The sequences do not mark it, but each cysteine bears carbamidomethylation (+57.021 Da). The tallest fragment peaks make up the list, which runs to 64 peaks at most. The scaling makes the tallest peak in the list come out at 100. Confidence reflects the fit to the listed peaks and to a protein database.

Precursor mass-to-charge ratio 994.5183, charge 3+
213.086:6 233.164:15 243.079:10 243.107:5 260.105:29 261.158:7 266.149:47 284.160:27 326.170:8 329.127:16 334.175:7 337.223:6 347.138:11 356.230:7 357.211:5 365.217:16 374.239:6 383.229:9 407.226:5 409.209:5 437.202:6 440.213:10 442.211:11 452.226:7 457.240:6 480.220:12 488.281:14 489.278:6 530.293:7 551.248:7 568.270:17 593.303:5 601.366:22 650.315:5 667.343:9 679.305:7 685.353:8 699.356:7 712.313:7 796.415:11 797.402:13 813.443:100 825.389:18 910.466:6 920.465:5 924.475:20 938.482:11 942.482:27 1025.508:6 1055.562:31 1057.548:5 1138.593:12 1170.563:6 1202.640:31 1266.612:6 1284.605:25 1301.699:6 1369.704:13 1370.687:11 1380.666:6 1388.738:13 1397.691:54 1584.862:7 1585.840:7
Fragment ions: 213.086 -> internal-PD | 233.164 -> internal-FI-28 | 243.079 -> b2-17 | 243.107 -> internal-NQ | 260.105 -> b2 | 261.158 -> internal-FI | 266.149 -> internal-PVS-18 | 284.160 -> internal-PVS | 326.170 -> internal-PDL | 329.127 -> b3-18 | 334.175 -> internal-SVF | 347.138 -> b3 | 356.230 -> y3-18 | 357.211 -> y3-17 | 374.239 -> y3 | 383.229 -> internal-PVSV | 407.226 -> y7(2+) | 440.213 -> internal-PDLN | 442.211 -> b4-18 | 488.281 -> y4 | 530.293 -> internal-PVSVF | 568.270 -> internal-PDLNQ | 593.303 -> y10-17(2+) | 601.366 -> y5 | 667.343 -> internal-PDLNQV | 699.356 -> b13(2+) | 796.415 -> y7-17 | 797.402 -> b15(2+) | 813.443 -> y7 | 924.475 -> y8-18 | 942.482 -> y8 | 1055.562 -> y9 | 1170.563 -> b10 | 1202.640 -> y10 | 1284.605 -> b12 | 1301.699 -> y11 | 1380.666 -> b13-17 | 1388.738 -> y12 | 1397.691 -> b13 | 1584.862 -> y14
Matches:
- MQSIITMLHDGGIPVSVFIEPDLNQVK (prob. 99%)
Formula: C133H217N33O40S2
Calculated mass: 2980.5402 Da
Precursor mass error: -2.4 ppm
Explained intensity: 77%
Bonds covered: 14 of 26
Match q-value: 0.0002
Measured neutral mass: 2980.533 Da

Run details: The sample originates from Nitrospira moscoviensis. Sample conditions: run type: fraction series; strain: M-1; genome: NZ_CP011801.1; material: cells; medium: NOB mineral salts medium with nitrite; setting: membrane bioreactor, steady state; extract: soluble protein fraction, high pH reversed-phase fractionated; fraction: high pH fraction 7. enzyme=trypsin. Spectra from Q Exactive.